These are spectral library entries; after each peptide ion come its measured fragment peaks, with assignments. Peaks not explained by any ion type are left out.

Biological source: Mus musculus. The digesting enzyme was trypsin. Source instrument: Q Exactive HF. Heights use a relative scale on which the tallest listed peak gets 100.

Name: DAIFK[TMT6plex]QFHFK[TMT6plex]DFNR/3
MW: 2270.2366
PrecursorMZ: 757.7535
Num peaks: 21
120.081 26 imm. F
158.092 5 y1-NH3
159.076 12 a2
175.119 30 y1
187.071 15 b2
230.170 100 cleaved tag
272.135 8 y2-NH3
285.135 6 int. FH
289.162 4 y2
300.155 14 b3
419.204 5 y3-NH3
436.230 47 y3
486.324 4 int. K[TMT6plex]Q
505.334 11 int. FK[TMT6plex]
551.257 6 y4
620.361 7 int. FK[TMT6plex]D
633.392 6 int. FK[TMT6plex]Q
804.481 10 b5
932.540 8 b6
1055.583 7 y6
1192.642 5 y7
Conf.: 99%

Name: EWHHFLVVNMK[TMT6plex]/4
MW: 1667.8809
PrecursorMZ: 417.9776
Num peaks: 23
120.081 34 imm. F
159.092 4 imm. W
230.170 47 cleaved tag
233.165 4 int. FL-CO
261.160 3 int. FL
275.125 6 int. HH
285.135 4 int. HF
286.622 3 b4-H2O 2+
359.249 4 y1-NH3
360.156 5 b5-H2O 2+
369.162 5 b5 2+
376.276 100 y1
425.704 3 b6 2+
435.178 9 b3-H2O
453.188 13 b3
507.317 9 y2
572.237 17 b4-H2O
590.247 10 b4
709.322 4 a5
719.306 14 b5-H2O
737.316 11 b5
832.389 7 b6-H2O
850.400 9 b6
Conf.: 99%